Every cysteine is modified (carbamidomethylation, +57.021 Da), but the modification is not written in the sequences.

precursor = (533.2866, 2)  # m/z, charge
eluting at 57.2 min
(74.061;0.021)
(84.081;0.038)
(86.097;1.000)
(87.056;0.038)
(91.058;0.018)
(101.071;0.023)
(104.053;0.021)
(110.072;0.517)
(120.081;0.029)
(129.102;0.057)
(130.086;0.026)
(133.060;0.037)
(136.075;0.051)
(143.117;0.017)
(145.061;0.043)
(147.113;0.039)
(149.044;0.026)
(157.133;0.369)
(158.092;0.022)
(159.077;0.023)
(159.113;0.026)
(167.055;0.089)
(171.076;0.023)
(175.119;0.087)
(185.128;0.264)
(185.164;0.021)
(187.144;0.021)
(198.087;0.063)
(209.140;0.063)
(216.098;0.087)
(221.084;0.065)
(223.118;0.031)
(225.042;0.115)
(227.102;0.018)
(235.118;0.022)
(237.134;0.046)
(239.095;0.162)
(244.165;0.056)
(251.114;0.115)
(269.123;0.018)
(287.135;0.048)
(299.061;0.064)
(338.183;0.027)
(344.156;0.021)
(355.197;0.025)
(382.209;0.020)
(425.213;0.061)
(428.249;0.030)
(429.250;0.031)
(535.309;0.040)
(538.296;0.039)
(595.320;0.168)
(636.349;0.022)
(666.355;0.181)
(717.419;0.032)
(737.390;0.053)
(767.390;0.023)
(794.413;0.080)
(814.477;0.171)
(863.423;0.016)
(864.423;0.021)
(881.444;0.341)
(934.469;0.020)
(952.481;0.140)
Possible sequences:
#1 IASGAAGISYR, 0.99
Mods: none
Error: -2.6 ppm
Share of listed intensity explained: 60%
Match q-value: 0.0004
Precursor neutral mass: 1064.559 Da
What each peak is:
(74.061;0.021) = none
(84.081;0.038) = none
(86.097;1.000) = imm. L/I
(87.056;0.038) = none
(91.058;0.018) = none
(101.071;0.023) = none
(104.053;0.021) = none
(110.072;0.517) = none
(120.081;0.029) = none
(129.102;0.057) = none
(130.086;0.026) = none
(133.060;0.037) = none
(136.075;0.051) = imm. Y
(143.117;0.017) = none
(145.061;0.043) = internal SG
(147.113;0.039) = none
(149.044;0.026) = none
(157.133;0.369) = a2
(158.092;0.022) = y1-NH3
(159.077;0.023) = internal AS
(159.113;0.026) = none
(167.055;0.089) = none
(171.076;0.023) = none
(175.119;0.087) = y1
(185.128;0.264) = b2
(185.164;0.021) = none
(187.144;0.021) = none
(198.087;0.063) = internal ASG-H2O
(209.140;0.063) = none
(216.098;0.087) = internal ASG
(221.084;0.065) = none
(223.118;0.031) = none
(225.042;0.115) = none
(227.102;0.018) = none
(235.118;0.022) = none
(237.134;0.046) = none
(239.095;0.162) = none
(244.165;0.056) = a3
(251.114;0.115) = none
(269.123;0.018) = none
(287.135;0.048) = internal ASGA
(299.061;0.064) = none
(338.183;0.027) = y2
(344.156;0.021) = none
(355.197;0.025) = none
(382.209;0.020) = b5-H2O
(425.213;0.061) = y3
(428.249;0.030) = none
(429.250;0.031) = none
(535.309;0.040) = none
(538.296;0.039) = y4
(595.320;0.168) = y5
(636.349;0.022) = none
(666.355;0.181) = y6
(717.419;0.032) = none
(737.390;0.053) = y7
(767.390;0.023) = none
(794.413;0.080) = y8
(814.477;0.171) = none
(863.423;0.016) = none
(864.423;0.021) = y9-NH3
(881.444;0.341) = y9
(934.469;0.020) = y10-H2O
(952.481;0.140) = y10

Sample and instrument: Organism(s): Glycine max. Sample conditions: material: leaf; setting: growth chamber, vermiculite; time: 28 days after planting. Enzyme used for proteolysis: trypsin. Run on Q Exactive HF.